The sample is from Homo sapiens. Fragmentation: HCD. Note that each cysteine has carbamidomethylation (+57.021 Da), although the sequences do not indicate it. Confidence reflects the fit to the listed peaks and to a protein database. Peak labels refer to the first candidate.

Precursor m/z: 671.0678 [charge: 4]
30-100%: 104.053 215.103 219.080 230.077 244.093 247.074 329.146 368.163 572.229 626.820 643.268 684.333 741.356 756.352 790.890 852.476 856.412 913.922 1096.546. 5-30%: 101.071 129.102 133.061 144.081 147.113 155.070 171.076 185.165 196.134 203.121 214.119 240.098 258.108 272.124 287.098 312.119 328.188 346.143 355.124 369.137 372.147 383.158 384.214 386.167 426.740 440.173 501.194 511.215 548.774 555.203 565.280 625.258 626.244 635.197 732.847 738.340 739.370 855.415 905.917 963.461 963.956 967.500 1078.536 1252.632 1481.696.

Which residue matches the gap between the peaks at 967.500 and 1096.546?
Between the peaks lies a gap of 129.046, matching glutamate (E), for which the residue mass is 129.043.

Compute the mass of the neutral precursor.
2680.242 Da, the result of (m/z minus 1.00728) times 4.

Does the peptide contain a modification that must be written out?
None.

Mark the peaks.
852.476 = y6; 426.740 = y6²⁺; 967.500 = y7 +D; 1096.546 = y8 +E; 548.774 = y8²⁺; 1252.632 = y10 +GV; 626.820 = y10²⁺; 684.333 = y11²⁺ +D; 1481.696 = y12 +N; 741.356 = y12²⁺; 790.890 = y13²⁺ +V; 856.412 = y14²⁺ +M; 913.922 = y15²⁺ +D; 963.461 = y16²⁺ +V; 244.093 = b2 +DQ; 372.147 = b3 +Q; 501.194 = b4 +E; 572.229 = b5 +A; 643.268 = b6 +A; 756.352 = b7 +L; 855.415 = b8 +V; 565.280 = y4-H2O; 1078.536 = y8-H2O; 732.847 = y12-NH3²⁺; 355.124 = b3-NH3; 555.203 = b5-NH3; 625.258 = b6-H2O; 626.244 = b6-NH3; 738.340 = b7-H2O; 214.119 = VN internal; 215.103 = VD internal; 219.080 = DM-CO internal; 230.077 = ND internal; 240.098 = QE-H2O internal; 247.074 = DM internal; 258.108 = QE internal; 272.124 = EAA internal; 287.098 = NDG internal; 328.188 = LVD internal; 329.146 = QEA internal; 346.143 = VDM internal; 386.167 = QQE internal; 101.071 = imm Q; 104.053 = imm M; 963.956 = y16²⁺+i

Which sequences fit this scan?
DQQEAALVDMVNDGVEDLRCKYI
Est. probability: 0.99
Also possible: none in contention